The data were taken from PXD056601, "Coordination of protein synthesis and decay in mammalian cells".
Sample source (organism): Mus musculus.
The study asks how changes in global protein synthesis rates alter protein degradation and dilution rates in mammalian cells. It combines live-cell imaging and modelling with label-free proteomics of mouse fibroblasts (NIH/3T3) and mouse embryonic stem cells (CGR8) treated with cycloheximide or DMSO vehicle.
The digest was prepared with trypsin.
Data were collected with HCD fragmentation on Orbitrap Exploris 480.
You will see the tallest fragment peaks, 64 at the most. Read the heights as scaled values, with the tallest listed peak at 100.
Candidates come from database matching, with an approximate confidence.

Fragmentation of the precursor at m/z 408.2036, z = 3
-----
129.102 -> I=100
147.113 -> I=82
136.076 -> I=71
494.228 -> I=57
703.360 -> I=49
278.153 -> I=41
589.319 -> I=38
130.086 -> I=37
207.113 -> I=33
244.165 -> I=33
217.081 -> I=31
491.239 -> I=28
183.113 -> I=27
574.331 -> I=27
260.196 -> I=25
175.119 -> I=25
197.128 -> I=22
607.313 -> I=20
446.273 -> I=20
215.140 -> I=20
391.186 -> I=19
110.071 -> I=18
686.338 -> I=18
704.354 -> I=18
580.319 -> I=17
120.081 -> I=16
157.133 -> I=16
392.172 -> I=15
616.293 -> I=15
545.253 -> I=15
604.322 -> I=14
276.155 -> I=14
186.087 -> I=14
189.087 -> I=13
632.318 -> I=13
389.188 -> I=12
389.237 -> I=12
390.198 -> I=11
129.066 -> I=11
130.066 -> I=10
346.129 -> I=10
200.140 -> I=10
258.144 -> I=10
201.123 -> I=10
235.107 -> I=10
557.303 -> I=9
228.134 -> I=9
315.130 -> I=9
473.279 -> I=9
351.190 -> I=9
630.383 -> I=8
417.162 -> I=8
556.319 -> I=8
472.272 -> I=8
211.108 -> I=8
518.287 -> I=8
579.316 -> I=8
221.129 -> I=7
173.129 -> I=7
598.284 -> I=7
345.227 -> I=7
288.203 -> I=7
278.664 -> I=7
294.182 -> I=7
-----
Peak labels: y1 +K (147.113); y2 +M (278.153); y4 +SE (494.228); y5 +L (607.313); b2 +AK (200.140); b5 +SEE (545.253); b6 +A (616.293); y1-H2O (129.102); y1-NH3 (130.086); y3-H2O (389.188); b2-NH3 (183.113); b6-H2O (598.284); int SEEA (417.162)
Peptide: AKSEEALSEMK
Assignment confidence: confident
Alternatives: none
Formula: C50H87N13O20S
Theoretical neutral mass: 1221.5911 Da
Explained intensity: 34%
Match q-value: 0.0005
Source protein: Ankycorbin (Rai14, Q9EP71)
Protein positions: 692-702
Protein's organism: Mus musculus
Neutral mass: 1221.589 Da
Residues whose order the peaks leave open: A1-K2, S3-E5, S8-E9